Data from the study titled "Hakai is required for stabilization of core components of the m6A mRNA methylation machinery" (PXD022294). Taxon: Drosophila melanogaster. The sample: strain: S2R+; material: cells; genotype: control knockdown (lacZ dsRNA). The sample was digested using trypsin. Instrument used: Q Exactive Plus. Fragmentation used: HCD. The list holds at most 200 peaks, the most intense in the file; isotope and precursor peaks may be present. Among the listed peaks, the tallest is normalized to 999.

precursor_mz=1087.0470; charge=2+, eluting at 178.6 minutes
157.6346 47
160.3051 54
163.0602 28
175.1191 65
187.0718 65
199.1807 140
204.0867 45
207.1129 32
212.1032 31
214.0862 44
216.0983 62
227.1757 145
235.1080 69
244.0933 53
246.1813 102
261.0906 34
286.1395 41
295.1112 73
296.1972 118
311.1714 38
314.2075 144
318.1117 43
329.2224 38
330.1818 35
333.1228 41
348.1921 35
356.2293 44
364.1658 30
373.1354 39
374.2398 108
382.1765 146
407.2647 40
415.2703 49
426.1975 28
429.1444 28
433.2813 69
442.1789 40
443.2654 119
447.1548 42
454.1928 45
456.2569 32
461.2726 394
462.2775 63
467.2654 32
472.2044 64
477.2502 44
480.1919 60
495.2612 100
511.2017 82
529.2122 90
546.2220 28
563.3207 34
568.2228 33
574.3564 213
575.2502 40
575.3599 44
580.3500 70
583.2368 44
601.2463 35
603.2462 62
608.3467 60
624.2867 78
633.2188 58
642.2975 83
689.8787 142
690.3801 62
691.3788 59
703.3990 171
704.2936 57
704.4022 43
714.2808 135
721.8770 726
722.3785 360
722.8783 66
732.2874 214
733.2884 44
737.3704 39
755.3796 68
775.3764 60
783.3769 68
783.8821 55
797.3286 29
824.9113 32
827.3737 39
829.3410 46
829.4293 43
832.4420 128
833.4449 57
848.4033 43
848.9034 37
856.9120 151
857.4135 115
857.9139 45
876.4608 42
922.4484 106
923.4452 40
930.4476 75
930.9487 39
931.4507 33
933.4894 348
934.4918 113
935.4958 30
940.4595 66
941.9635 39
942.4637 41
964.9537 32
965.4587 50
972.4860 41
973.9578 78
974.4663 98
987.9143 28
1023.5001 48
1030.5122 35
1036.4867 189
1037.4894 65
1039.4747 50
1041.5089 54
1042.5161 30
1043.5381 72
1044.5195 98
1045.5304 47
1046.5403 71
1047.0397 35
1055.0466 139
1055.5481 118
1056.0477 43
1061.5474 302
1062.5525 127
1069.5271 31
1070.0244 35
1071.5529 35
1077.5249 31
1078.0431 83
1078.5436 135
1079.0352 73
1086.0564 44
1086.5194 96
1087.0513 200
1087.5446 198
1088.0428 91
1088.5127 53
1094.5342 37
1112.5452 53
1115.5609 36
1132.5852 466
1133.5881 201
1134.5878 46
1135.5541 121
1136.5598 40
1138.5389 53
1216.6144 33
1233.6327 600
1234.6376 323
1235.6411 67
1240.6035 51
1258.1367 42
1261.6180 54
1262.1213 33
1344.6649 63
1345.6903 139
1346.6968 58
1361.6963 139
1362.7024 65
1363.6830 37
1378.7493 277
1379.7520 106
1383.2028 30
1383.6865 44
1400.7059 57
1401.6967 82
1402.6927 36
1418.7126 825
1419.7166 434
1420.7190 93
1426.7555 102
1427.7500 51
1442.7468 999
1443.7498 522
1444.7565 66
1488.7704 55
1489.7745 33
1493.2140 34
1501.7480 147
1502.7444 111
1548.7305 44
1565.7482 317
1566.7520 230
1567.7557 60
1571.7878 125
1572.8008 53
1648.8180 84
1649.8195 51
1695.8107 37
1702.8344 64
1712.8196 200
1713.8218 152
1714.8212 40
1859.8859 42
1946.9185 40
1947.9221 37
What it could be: {"LLSFFM[Oxidation]GQTAQTEELSQVK": 0.99}
PTMs: oxidation on M6
Elemental formula: C96H153N23O32S
Share of listed intensity explained: 61%
Source protein: E3 ubiquitin-protein ligase listerin (Ltn1, Q9VW09)
Location: 239-257
Precursor neutral mass: 2172.079 Da
Order not shown by the fragments: V18-K19
Annotated peaks: 1418.71 = y13, 1233.63 = y11, 1132.59 = y10, 1419.72 = y13+i, 461.27 = b4, 933.49 = y8, 1234.64 = y11+i, 1565.75 = y14, 1061.55 = y9, 1566.75 = y14+i, 574.36 = y5, 1133.59 = y10+i, 1087.05 = p²⁺, 1712.82 = b15, 1087.54 = p²⁺+i, 703.40 = y6, 1713.82 = b15+i, 856.91 = y15²⁺, 1501.75 = y14-CH4SO, 382.18 = internal SFF, 227.18 = b2, 314.21 = b3, 199.18 = a2, 1361.70 = y12, 1055.05 = p-CH4SO²⁺, 1078.54 = p-H2O²⁺+i, 832.44 = y7, 1062.55 = y9+i, 443.27 = b4-H2O, 296.20 = b3-H2O, 1055.55 = p-CH4SO²⁺+i, 857.41 = y15²⁺+i, 934.49 = y8+i, 1502.74 = y14-CH4SO+i, 374.24 = y3, 922.45 = b8-H2O, 246.18 = y2, 495.26 = internal LSFF, 1044.52 = y9-NH3, 974.47 = y17²⁺+i, 1420.72 = y13+2i, 1088.04 = p²⁺+2i, 529.21 = internal SFFM[Oxidation], 1648.82 = y15-CH4SO, 1078.04 = p-H2O²⁺, 1401.70 = y13-NH3, 973.96 = y17²⁺, 930.45 = y16²⁺, 295.11 = internal FM[Oxidation], 1043.54 = y9-H2O, 580.35 = a5, 433.28 = a4, 235.11 = internal SF, 755.38 = b6, 783.38 = y14²⁺, 1235.64 = y11+2i, 940.46 = b8, 1362.70 = y12+i, 462.28 = b4+i, 1344.66 = y12-NH3, 216.10 = internal SQ, 608.35 = b5, 480.19 = internal FM[Oxidation]GQ, 1567.76 = y14+2i, 691.38 = b6-CH4SO, 1400.71 = y13-H2O, 833.44 = y7+i, 783.88 = y14²⁺+i, 1041.51 = b9, 1112.55 = b10, 1649.82 = y15-CH4SO+i, 1240.60 = b11, 965.46 = y17-H2O²⁺+i, 1023.50 = b9-H2O, 1045.53 = y9-NH3+i, 1134.59 = y10+2i, 857.91 = y15²⁺+2i, 575.36 = y5+i, 1548.73 = y14-NH3, 356.23 = y3-H2O, 1056.05 = p-CH4SO²⁺+2i, 848.40 = y15-NH3²⁺, 704.40 = y6+i, 1859.89 = y16, 876.46 = b8-CH4SO, 942.46 = y17-CH4SO²⁺+i, 333.12 = internal M[Oxidation]GQ, 1714.82 = b15+2i, 442.18 = internal FFM[Oxidation], 1946.92 = y17, 923.45 = b8-H2O+i, 930.95 = y16²⁺+i, 737.37 = b6-H2O, 941.96 = y17-CH4SO²⁺, 1094.53 = b10-H2O, 1947.92 = y17+i, 848.90 = y15-NH3²⁺+i, 1402.69 = y13-NH3+i, 1115.56 = y10-NH3, 1030.51 = y18²⁺, 348.19 = internal LSF, 330.18 = internal LSF-H2O, 1216.61 = y11-NH3, 931.45 = y16²⁺+2i, 207.11 = internal SF-CO, 964.95 = y17-H2O²⁺, 824.91 = y15-CH4SO²⁺, 1042.52 = b9+i, 935.50 = y8+2i, 364.17 = internal SFF-H2O